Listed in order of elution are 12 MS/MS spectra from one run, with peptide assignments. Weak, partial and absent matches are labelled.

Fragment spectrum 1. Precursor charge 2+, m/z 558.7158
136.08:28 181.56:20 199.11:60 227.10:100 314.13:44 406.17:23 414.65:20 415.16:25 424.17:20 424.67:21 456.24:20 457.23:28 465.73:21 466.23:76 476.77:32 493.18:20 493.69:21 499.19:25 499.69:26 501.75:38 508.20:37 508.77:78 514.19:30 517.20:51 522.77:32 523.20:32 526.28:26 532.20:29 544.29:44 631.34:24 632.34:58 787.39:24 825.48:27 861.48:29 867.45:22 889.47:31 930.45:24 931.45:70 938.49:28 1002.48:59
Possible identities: unassigned
Observed mass: 1115.417 Da

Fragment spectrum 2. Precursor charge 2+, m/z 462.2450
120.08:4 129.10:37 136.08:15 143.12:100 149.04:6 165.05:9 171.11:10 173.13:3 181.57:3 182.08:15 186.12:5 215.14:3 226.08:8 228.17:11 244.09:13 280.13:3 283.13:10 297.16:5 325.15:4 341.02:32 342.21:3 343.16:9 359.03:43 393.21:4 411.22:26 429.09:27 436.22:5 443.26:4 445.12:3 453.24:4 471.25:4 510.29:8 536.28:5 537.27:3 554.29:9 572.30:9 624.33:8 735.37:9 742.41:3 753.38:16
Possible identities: {"GIENVKTY": "99%"}
Modifications: none
Formula: C41H66N10O14
Mass error: -0.6 ppm
Observed mass: 922.475 Da
Peak identities:
120.08 4 ?
129.10 37 ?
136.08 15 imm. Y
143.12 100 a2
149.04 6 ?
165.05 9 ?
171.11 10 b2
173.13 3 ?
181.57 3 ?
182.08 15 y1
186.12 5 ?
215.14 3 ?
226.08 8 int EN-H2O
228.17 11 int VK
244.09 13 int EN
280.13 3 ?
283.13 10 y2
297.16 5 ?
325.15 4 int ENV-H2O
341.02 32 ?
342.21 3 int NVK
343.16 9 int ENV
359.03 43 ?
393.21 4 y3-H2O
411.22 26 y3
429.09 27 ?
436.22 5 ?
443.26 4 int NVKT
445.12 3 ?
453.24 4 precursor-H2O^2+
471.25 4 int ENVK
510.29 8 y4
536.28 5 ?
537.27 3 ?
554.29 9 ?
572.30 9 ?
624.33 8 y5
735.37 9 y6-H2O
742.41 3 b7
753.38 16 y6

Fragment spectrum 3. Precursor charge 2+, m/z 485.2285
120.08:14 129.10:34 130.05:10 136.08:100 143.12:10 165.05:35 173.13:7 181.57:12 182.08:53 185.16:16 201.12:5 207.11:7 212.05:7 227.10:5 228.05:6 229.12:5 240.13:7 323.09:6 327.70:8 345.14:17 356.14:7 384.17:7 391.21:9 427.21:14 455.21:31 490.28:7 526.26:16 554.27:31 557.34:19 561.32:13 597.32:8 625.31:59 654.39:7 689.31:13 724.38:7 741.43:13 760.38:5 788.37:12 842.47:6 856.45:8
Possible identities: {"VAM(+15.99)HVAYY": "98%"}
Modifications: oxidation on M3
Formula: C45H64N10O12S
Mass error: -0.1 ppm
Observed mass: 968.442 Da
Peak identities:
120.08 14 ?
129.10 34 ?
130.05 10 ?
136.08 100 imm. Y
143.12 10 a2
165.05 35 ?
173.13 7 ?
181.57 12 ?
182.08 53 y1
185.16 16 ?
201.12 5 ?
207.11 7 ?
212.05 7 ?
227.10 5 ?
228.05 6 ?
229.12 5 ?
240.13 7 ?
323.09 6 ?
327.70 8 ?
345.14 17 y2
356.14 7 int AM(+15.99)H
384.17 7 int M(+15.99)HV
391.21 9 b4-CH4SO
427.21 14 a4
455.21 31 b4
490.28 7 b5-CH4SO
526.26 16 ?
554.27 31 b5
557.34 19 ?
561.32 13 b6-CH4SO
597.32 8 a6
625.31 59 b6
654.39 7 ?
689.31 13 ?
724.38 7 ?
741.43 13 ?
760.38 5 a7
788.37 12 b7
842.47 6 ?
856.45 8 ?

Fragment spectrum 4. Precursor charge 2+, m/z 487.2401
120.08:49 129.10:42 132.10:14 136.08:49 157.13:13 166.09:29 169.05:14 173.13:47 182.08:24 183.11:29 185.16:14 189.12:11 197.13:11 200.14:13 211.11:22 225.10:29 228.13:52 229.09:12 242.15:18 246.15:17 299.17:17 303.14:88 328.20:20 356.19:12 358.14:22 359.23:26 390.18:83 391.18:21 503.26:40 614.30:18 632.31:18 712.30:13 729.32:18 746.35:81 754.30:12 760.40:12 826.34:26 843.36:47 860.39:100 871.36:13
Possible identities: {"INNELSHF": "99%"}
Modifications: none
Formula: C43H64N12O14
Mass error: -0.9 ppm
Observed mass: 972.466 Da
Peak identities:
120.08 49 imm. F
129.10 42 ?
132.10 14 ?
136.08 49 ?
157.13 13 ?
166.09 29 y1
169.05 14 ?
173.13 47 ?
182.08 24 ?
183.11 29 ?
185.16 14 ?
189.12 11 ?
197.13 11 ?
200.14 13 a2
211.11 22 b2-NH3
225.10 29 int SH
228.13 52 b2
229.09 12 int NN
242.15 18 ?
246.15 17 ?
299.17 17 ?
303.14 88 y2
328.20 20 ?
356.19 12 ?
358.14 22 int NNE
359.23 26 ?
390.18 83 y3
391.18 21 ?
503.26 40 y4
614.30 18 y5-H2O
632.31 18 y5
712.30 13 ?
729.32 18 y6-NH3
746.35 81 y6
754.30 12 ?
760.40 12 ?
826.34 26 ?
843.36 47 y7-NH3
860.39 100 y7
871.36 13 ?

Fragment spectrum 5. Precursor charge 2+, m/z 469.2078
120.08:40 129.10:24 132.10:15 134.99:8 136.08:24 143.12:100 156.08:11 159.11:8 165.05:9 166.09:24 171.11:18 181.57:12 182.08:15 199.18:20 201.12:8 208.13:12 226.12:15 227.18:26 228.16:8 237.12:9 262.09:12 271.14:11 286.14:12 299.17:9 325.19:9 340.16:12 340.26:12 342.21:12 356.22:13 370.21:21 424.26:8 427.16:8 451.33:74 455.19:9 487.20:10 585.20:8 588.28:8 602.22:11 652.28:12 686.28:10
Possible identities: {"GIDPQNM(+15.99)F": "45%"}
Observed mass: 936.401 Da
Peak identities:
120.08 40 imm. F
129.10 24 ?
132.10 15 ?
134.99 8 ?
136.08 24 ?
143.12 100 a2
156.08 11 ?
159.11 8 ?
165.05 9 ?
166.09 24 y1
171.11 18 b2
181.57 12 ?
182.08 15 ?
199.18 20 ?
201.12 8 ?
208.13 12 ?
226.12 15 ?
227.18 26 ?
228.16 8 ?
237.12 9 ?
262.09 12 ?
271.14 11 ?
286.14 12 b3
299.17 9 ?
325.19 9 ?
340.16 12 int PQN
340.26 12 ?
342.21 12 ?
356.22 13 ?
370.21 21 ?
424.26 8 ?
427.16 8 y3
451.33 74 ?
455.19 9 int DPQN
487.20 10 int PQNM(+15.99)
585.20 8 ?
588.28 8 y5-CH4SO
602.22 11 ?
652.28 12 y5
686.28 10 ?

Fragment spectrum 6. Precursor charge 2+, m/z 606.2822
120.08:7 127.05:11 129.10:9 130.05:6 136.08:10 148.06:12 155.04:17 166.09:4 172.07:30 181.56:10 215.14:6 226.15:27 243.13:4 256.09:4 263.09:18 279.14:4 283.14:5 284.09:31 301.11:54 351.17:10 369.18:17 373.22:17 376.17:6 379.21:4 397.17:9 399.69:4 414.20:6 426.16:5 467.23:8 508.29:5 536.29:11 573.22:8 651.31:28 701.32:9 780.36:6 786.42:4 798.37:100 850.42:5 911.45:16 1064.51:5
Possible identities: {"GNELPKFYDE": "99%"}
Modifications: none
Formula: C55H78N12O19
Mass error: -0.6 ppm
Observed mass: 1210.550 Da
Peak identities:
120.08 7 imm. F
127.05 11 ?
129.10 9 ?
130.05 6 y1-H2O
136.08 10 imm. Y
148.06 12 y1
155.04 17 b2-NH3
166.09 4 ?
172.07 30 b2
181.56 10 ?
215.14 6 int EL-CO
226.15 27 int PK
243.13 4 int EL
256.09 4 ?
263.09 18 y2
279.14 4 ?
283.14 5 ?
284.09 31 b3-NH3
301.11 54 b3
351.17 10 ?
369.18 17 ?
373.22 17 int PKF
376.17 6 ?
379.21 4 ?
397.17 9 b4-NH3
399.69 4 y6^2+
414.20 6 b4
426.16 5 ?
467.23 8 ?
508.29 5 ?
536.29 11 int PKFY
573.22 8 y4
651.31 28 int PKFYD
701.32 9 y5
780.36 6 y6-H2O
786.42 4 b7
798.37 100 y6
850.42 5 ?
911.45 16 y7
1064.51 5 b9

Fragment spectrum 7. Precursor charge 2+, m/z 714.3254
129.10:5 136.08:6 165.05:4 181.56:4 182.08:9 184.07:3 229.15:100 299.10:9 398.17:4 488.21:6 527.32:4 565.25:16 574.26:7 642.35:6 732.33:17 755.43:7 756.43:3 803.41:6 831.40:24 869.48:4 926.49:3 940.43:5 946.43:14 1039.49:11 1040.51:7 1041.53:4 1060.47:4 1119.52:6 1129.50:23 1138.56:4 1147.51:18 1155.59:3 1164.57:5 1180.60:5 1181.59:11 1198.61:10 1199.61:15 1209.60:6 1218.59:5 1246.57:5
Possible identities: {"DRESPFVDNSVY": "99%"}
Modifications: none
Formula: C62H90N16O23
Mass error: -0.2 ppm
Observed mass: 1426.636 Da
Peak identities:
129.10 5 ?
136.08 6 imm. Y
165.05 4 ?
181.56 4 ?
182.08 9 y1
184.07 3 ?
229.15 100 ?
299.10 9 ?
398.17 4 ?
488.21 6 b4
527.32 4 ?
565.25 16 b10-H2O^2+
574.26 7 b10^2+
642.35 6 ?
732.33 17 b6
755.43 7 ?
756.43 3 ?
803.41 6 a7
831.40 24 b7
869.48 4 ?
926.49 3 ?
940.43 5 y8
946.43 14 b8
1039.49 11 ?
1040.51 7 ?
1041.53 4 ?
1060.47 4 b9
1119.52 6 a10
1129.50 23 b10-H2O
1138.56 4 ?
1147.51 18 b10
1155.59 3 ?
1164.57 5 ?
1180.60 5 ?
1181.59 11 ?
1198.61 10 ?
1199.61 15 ?
1209.60 6 ?
1218.59 5 ?
1246.57 5 b11

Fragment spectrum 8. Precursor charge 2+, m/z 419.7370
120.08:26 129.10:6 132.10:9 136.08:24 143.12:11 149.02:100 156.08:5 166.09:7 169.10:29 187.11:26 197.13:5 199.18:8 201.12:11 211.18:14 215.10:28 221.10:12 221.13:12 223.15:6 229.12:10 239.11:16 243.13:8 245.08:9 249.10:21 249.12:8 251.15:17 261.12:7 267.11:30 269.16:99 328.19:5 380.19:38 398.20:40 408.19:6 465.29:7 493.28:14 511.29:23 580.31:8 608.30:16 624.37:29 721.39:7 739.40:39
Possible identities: {"VDLIEHL": "98%"}
Modifications: none
Formula: C38H63N9O12
Mass error: -0.2 ppm
Observed mass: 837.459 Da
Peak identities:
120.08 26 ?
129.10 6 ?
132.10 9 y1
136.08 24 ?
143.12 11 ?
149.02 100 ?
156.08 5 ?
166.09 7 ?
169.10 29 ?
187.11 26 a2
197.13 5 ?
199.18 8 ?
201.12 11 int DL-CO
211.18 14 ?
215.10 28 b2
221.10 12 ?
221.13 12 ?
223.15 6 ?
229.12 10 int DL
239.11 16 int EH-CO
243.13 8 int IE
245.08 9 ?
249.10 21 int EH-H2O
249.12 8 ?
251.15 17 y2-H2O
261.12 7 ?
267.11 30 int EH
269.16 99 y2
328.19 5 b3
380.19 38 y3-H2O
398.20 40 y3
408.19 6 ?
465.29 7 ?
493.28 14 y4-H2O
511.29 23 y4
580.31 8 ?
608.30 16 ?
624.37 29 y5
721.39 7 y6-H2O
739.40 39 y6

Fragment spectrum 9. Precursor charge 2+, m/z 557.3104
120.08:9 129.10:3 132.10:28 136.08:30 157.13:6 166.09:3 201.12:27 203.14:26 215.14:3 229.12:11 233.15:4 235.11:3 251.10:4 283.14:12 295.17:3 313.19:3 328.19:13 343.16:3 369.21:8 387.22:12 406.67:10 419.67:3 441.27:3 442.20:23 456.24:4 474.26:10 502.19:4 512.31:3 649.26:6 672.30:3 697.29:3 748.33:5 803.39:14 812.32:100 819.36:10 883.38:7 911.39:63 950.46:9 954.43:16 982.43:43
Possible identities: {"DIVLAQSPASL": "99%"}
Modifications: none
Formula: C49H84N12O17
Mass error: -1.3 ppm
Observed mass: 1112.606 Da
Peak identities:
120.08 9 ?
129.10 3 ?
132.10 28 y1
136.08 30 ?
157.13 6 ?
166.09 3 ?
201.12 27 a2
203.14 26 ?
215.14 3 ?
229.12 11 b2
233.15 4 ?
235.11 3 ?
251.10 4 ?
283.14 12 ?
295.17 3 ?
313.19 3 int LAQ
328.19 13 b3
343.16 3 int SPAS
369.21 8 y4-H2O
387.22 12 y4
406.67 10 ?
419.67 3 ?
441.27 3 b4
442.20 23 ?
456.24 4 y5-H2O
474.26 10 y5
502.19 4 ?
512.31 3 b5
649.26 6 ?
672.30 3 ?
697.29 3 ?
748.33 5 ?
803.39 14 ?
812.32 100 ?
819.36 10 ?
883.38 7 ?
911.39 63 ?
950.46 9 ?
954.43 16 ?
982.43 43 ?

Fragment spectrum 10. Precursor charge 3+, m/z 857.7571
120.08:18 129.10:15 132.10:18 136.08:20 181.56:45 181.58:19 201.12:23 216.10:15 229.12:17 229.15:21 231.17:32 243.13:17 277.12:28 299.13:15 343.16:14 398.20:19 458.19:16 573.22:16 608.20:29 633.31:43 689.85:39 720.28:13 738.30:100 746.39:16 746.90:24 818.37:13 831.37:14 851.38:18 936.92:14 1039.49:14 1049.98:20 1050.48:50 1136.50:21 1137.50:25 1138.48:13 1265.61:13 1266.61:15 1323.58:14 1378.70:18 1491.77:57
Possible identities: {"KAAIVHNVDSDDLISM(+15.99)GSNDIEVL": "90%"}
Modifications: oxidation on M16
Formula: C108H179N29O41S
Mass error: -1.5 ppm
Observed mass: 2570.249 Da
Peak identities:
120.08 18 ?
129.10 15 ?
132.10 18 y1
136.08 20 ?
181.56 45 ?
181.58 19 ?
201.12 23 ?
216.10 15 ?
229.12 17 ?
229.15 21 ?
231.17 32 y2
243.13 17 ?
277.12 28 ?
299.13 15 ?
343.16 14 int NDI
398.20 19 ?
458.19 16 ?
573.22 16 ?
608.20 29 ?
633.31 43 b12^2+
689.85 39 b13^2+
720.28 13 ?
738.30 100 ?
746.39 16 b14^2+
746.90 24 ?
818.37 13 ?
831.37 14 ?
851.38 18 ?
936.92 14 ?
1039.49 14 ?
1049.98 20 b20^2+
1050.48 50 ?
1136.50 21 ?
1137.50 25 ?
1138.48 13 ?
1265.61 13 b12
1266.61 15 b12 iso1
1323.58 14 ?
1378.70 18 b13
1491.77 57 b14

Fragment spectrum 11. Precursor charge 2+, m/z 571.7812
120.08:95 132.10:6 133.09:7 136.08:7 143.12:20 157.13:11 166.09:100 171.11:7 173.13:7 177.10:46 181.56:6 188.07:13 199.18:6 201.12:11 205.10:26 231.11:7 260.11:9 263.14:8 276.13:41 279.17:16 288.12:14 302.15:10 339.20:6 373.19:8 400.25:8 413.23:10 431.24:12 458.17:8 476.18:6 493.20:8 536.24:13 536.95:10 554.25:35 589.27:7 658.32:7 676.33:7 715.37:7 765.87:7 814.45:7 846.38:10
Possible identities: {"GFALSEAMGLF": "99%"}
Modifications: none
Formula: C53H79N11O15S
Mass error: +0.1 ppm
Observed mass: 1141.548 Da
Peak identities:
120.08 95 imm. F
132.10 6 ?
133.09 7 ?
136.08 7 ?
143.12 20 int GL-CO
157.13 11 ?
166.09 100 y1
171.11 7 int GL
173.13 7 int LS-CO
177.10 46 a2
181.56 6 ?
188.07 13 ?
199.18 6 ?
201.12 11 int LS
205.10 26 b2
231.11 7 ?
260.11 9 int AMG
263.14 8 ?
276.13 41 b3
279.17 16 y2
288.12 14 int SEA
302.15 10 int MGL
339.20 6 ?
373.19 8 int AMGL
400.25 8 ?
413.23 10 ?
431.24 12 ?
458.17 8 ?
476.18 6 ?
493.20 8 ?
536.24 13 ?
536.95 10 ?
554.25 35 ?
589.27 7 ?
658.32 7 b7-H2O
676.33 7 b7
715.37 7 ?
765.87 7 ?
814.45 7 ?
846.38 10 b9-H2O

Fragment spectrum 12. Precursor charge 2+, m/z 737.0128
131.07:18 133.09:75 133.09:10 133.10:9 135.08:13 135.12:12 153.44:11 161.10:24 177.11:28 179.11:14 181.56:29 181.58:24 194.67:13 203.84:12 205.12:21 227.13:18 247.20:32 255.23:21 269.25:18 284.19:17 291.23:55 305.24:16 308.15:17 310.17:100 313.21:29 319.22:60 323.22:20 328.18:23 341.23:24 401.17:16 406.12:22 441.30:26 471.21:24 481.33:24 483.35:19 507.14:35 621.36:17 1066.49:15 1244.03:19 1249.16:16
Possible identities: no peptide assigned
Observed mass: 1472.011 Da

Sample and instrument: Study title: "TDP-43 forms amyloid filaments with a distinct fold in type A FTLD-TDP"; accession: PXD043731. organism=Homo sapiens. The protease used was chymotrypsin. The instrument was Orbitrap Eclipse, and the fragmentation method was HCD.